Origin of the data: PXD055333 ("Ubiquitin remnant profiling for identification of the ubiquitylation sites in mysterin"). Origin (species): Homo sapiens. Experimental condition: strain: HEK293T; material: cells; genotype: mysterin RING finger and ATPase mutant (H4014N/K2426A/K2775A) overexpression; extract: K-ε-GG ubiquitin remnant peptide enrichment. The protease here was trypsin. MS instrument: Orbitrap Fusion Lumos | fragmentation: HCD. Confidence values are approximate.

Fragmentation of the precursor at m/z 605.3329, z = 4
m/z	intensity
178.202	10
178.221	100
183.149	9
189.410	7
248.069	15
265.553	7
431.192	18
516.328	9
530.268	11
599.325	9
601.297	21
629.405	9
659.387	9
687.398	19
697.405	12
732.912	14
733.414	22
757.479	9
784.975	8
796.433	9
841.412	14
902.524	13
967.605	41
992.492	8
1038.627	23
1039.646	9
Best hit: K(gg)LDAGNQLALIEELHK(gg)EIR, 35%
Observed mass: 2417.302 Da
Labelled peaks:
y11^2+i 733.41
y11^2 732.91
b7 841.41
y10^2 697.41
b5 599.33
y5 796.43
y4 659.39